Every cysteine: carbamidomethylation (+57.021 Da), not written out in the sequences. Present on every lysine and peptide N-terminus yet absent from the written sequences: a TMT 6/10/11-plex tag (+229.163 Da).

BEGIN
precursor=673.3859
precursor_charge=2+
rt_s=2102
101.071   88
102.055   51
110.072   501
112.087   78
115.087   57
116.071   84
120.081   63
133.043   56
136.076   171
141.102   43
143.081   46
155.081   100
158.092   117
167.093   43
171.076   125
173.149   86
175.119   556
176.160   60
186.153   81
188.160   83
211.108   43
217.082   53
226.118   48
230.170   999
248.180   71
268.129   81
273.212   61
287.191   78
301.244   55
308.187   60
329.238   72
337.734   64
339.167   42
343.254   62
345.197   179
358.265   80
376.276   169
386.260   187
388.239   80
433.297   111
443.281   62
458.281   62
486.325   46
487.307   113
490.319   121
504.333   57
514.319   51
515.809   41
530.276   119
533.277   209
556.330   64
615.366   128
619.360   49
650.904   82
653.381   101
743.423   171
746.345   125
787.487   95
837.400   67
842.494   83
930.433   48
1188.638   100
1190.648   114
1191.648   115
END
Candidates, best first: {"GTVQQVISER": 0.99}
Modifications: only the fixed ones
Calculated mass: 1344.7564 Da
Precursor error: +0.6 ppm
Matched intensity: 35%
Termini: one end was not made by the enzyme
Ions assigned: 101.071 is Q immonium, 102.055 is E immonium, 112.087 is R-NH3 immonium, 158.092 is y1-NH3+, 175.119 is y1+, 230.170 is cleaved tag, 287.191 is b1+, 388.239 is b2+, 487.307 is b3+, 615.366 is b4+, 743.423 is b5+, 842.494 is b6+

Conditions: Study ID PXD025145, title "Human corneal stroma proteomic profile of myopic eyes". Species sampled: Homo sapiens. Digestion was done with trypsin. For these measurements the instrument was Q Exactive and fragmentation was done by HCD.